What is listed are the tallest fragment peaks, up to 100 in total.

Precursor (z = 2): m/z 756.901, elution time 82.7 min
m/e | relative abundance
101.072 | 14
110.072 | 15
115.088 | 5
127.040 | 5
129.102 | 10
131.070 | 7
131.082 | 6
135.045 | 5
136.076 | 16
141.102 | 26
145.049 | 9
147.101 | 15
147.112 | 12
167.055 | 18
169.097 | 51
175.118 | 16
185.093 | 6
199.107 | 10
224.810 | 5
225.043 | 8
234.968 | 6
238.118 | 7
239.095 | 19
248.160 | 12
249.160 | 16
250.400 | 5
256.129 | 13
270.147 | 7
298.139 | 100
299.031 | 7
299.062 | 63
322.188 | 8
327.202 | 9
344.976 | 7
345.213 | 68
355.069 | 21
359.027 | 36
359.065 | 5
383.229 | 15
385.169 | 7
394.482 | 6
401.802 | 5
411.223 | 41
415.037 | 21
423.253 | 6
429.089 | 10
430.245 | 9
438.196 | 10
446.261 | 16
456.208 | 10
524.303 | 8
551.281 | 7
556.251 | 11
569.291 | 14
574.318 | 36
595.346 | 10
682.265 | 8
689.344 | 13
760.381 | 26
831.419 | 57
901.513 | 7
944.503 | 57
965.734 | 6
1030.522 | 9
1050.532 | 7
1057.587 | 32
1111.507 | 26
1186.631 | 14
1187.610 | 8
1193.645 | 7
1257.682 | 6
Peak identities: 298.139 (internal PAE), 345.213 (y(3)), 944.503 (y(10)), 831.419 (y(9)), 411.223 (internal PAEI), 574.318 (y(6)), 1057.587 (y(11)), 760.381 (y(8)), 446.261 (y(4)), 1186.631 (y(12)), 569.291 (b(6)), 689.344 (y(7)), 256.129 (b(3)), 147.112 (y(1)), 248.160 (y(2)), 595.346 (internal PAEILA), 129.102 (y(1)-H2O), 456.208 (b(5)), 438.196 (b(5)-H2O), 327.202 (y(3)-H2O), 524.303 (internal PAEIL), 551.281 (b(6)-H2O), 270.147 (internal ATP), 238.118 (b(3)-H2O), 385.169 (internal SPAE), 131.082 (a(2))
ID: ASPAEILAADGATPTK (very high)
Chemical formula: C65H109N17O24 | Calculated monoisotopic mass: 1511.7831 Da | Share of listed intensity explained: 50% | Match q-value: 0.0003 | Precursor neutral mass: 1511.787 Da | Residues whose order the peaks leave open: A1-P3, G11-A12

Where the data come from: This one is from Chlamydomonas reinhardtii. The study asks how different transition zone proteins control the protein composition of cilia in Chlamydomonas reinhardtii. Cilia were isolated from wild type and three transition zone mutants (tctn1, cep290, nphp4) and profiled by label-free proteomics. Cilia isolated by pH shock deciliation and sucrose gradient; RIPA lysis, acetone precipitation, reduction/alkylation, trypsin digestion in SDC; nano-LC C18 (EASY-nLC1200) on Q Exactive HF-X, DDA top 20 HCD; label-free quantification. Recorded for this sample: strain: 21gr (CC-1690, mt+); genotype: wild type; material: cilia. The proteins had been digested by trypsin. Precursor fragmentation: HCD.